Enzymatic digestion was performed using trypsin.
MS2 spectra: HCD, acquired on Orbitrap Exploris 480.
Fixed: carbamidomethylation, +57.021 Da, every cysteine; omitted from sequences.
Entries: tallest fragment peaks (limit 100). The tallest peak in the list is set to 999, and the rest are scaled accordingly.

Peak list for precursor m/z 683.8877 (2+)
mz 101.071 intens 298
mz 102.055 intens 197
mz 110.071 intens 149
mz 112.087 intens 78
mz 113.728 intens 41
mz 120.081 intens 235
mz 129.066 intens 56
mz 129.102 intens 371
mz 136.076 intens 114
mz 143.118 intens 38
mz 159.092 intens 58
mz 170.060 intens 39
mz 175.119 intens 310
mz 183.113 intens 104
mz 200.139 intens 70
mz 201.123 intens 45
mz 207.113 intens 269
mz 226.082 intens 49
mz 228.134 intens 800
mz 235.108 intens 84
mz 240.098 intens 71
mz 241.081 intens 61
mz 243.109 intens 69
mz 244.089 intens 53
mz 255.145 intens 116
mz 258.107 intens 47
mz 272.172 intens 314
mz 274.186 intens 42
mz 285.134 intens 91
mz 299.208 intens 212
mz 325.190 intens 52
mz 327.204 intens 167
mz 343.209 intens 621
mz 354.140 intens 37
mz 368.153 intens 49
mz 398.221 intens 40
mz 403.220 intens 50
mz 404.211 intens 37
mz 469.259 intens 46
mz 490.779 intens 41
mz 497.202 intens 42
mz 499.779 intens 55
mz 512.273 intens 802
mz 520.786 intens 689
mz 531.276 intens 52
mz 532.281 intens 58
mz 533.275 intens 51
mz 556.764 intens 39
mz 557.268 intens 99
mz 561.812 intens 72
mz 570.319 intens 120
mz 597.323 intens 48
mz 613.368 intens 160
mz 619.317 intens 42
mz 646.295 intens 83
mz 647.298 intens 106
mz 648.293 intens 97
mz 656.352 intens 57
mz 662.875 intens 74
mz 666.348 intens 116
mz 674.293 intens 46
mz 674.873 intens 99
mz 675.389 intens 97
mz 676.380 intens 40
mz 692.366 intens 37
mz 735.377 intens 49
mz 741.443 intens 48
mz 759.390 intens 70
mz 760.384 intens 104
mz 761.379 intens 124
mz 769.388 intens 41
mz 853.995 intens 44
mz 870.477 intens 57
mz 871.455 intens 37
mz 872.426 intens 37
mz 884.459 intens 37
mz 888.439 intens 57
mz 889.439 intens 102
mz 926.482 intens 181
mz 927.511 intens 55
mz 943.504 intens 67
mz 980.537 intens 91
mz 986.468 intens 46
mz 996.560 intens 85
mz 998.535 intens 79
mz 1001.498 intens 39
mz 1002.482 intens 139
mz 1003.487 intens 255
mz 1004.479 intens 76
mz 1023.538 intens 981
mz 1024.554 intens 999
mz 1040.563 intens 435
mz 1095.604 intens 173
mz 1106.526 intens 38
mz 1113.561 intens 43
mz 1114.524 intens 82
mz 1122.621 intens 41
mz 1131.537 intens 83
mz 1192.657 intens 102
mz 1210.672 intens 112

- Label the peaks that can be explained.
  - a2, 101.071
- immonium E, 102.055
- immonium R-17, 112.087
- immonium F, 120.081
- b2, 129.066
- y1, 175.119
- a3, 200.139
- b3, 228.134
- y2-17, 255.145
- y2, 272.172
- a4, 299.208
- b4, 327.204
- y3, 343.209
- y9-17^2+, 512.273
- y9^2+, 520.786
- y10-17^2+, 561.812
- y10^2+, 570.319
- y5, 619.317
- prec-18^2+, 674.873
- y8-17, 926.482
- y8, 943.504
- a10, 996.560
- y9-17, 1023.538
- b10, 1024.554
- y9, 1040.563
- b11, 1095.604
- b12, 1192.657

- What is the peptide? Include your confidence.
  AGVVPPARFEAPR
Confidence: very high, 99%

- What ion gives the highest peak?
  The identity of the m/z 1024.554 peak is b10: the first 10 residues (AGVVPPARFE), charge 1+.